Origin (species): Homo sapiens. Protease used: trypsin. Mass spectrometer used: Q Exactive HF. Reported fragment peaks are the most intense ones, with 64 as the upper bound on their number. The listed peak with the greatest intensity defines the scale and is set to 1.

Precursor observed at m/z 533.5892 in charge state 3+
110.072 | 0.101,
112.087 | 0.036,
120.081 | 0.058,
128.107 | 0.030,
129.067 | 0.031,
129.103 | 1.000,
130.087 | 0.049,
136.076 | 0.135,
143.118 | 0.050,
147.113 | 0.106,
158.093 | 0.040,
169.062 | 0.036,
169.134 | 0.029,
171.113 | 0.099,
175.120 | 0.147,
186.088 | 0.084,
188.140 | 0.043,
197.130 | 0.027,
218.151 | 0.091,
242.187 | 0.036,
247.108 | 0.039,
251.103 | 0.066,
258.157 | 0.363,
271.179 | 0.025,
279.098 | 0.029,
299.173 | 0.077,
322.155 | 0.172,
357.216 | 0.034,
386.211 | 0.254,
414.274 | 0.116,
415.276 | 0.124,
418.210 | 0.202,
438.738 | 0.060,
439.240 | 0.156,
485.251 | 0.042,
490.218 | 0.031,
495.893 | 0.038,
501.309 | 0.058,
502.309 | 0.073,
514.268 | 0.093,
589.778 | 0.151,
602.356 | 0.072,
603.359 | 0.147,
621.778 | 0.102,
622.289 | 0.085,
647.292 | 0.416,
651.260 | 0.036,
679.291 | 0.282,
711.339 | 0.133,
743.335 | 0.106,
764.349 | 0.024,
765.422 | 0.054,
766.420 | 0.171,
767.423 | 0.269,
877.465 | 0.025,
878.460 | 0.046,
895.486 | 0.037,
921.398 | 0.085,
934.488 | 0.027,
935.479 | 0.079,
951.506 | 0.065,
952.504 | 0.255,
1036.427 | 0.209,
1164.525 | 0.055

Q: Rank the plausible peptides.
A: LKDYEDLREDM[Oxidation]R (99%)

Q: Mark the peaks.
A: 175.120 (y1) | 322.155 (y2) | 418.210 (y6²⁺) | 621.778 (y9²⁺) | 679.291 (y10²⁺) | 743.335 (y11²⁺) | 495.893 (y11³⁺) | 242.187 (b2) | 357.216 (b3) | 764.349 (b6) | 158.093 (y1-NH3) | 258.157 (y2-CH4SO) | 386.211 (y6-CH4SO²⁺) | 589.778 (y9-CH4SO²⁺) | 647.292 (y10-CH4SO²⁺) | 711.339 (y11-CH4SO²⁺) | 112.087 (immonium R-NH3) | 136.076 (immonium Y)